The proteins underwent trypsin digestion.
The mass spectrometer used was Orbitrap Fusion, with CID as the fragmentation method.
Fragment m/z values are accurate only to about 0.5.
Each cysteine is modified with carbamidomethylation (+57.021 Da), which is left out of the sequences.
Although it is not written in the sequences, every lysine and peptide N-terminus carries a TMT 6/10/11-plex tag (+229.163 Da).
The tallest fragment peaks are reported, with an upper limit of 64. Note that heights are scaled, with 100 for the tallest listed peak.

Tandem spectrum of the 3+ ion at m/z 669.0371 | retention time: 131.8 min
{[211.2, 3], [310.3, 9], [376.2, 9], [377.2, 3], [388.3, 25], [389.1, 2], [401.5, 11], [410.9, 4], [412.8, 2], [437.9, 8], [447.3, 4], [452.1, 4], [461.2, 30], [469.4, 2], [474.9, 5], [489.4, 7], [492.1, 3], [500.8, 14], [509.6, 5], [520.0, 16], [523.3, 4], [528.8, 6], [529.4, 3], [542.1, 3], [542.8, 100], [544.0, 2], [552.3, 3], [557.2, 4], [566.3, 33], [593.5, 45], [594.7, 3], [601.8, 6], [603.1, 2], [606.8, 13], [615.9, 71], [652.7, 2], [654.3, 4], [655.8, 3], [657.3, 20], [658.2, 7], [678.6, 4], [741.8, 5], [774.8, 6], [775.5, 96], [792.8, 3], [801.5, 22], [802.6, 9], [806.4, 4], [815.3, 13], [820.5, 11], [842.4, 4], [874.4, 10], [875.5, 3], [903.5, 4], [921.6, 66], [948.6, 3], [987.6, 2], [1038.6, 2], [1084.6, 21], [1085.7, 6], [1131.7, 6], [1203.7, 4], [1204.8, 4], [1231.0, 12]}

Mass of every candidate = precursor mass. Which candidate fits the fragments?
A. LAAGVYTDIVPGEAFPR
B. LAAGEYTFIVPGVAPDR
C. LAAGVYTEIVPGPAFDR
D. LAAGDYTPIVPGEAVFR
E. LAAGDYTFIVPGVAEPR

Option D.

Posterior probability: 99%
Matched peaks:
mz,ion
211.2,y3++
388.3,y7++
437.9,y8++
500.8,b8-H2O++
542.8,y10++
566.3,b9++
593.5,y11++
606.8,b10-H2O++
615.9,b10++
657.3,b5
658.2,b5 isotope
678.6,y6
775.5,y7
820.5,b6
874.4,y8
875.5,y8 isotope
903.5,b7-H2O
921.6,b7
987.6,y9
1084.6,y10
1085.7,y10 isotope
1131.7,b9
1231.0,b10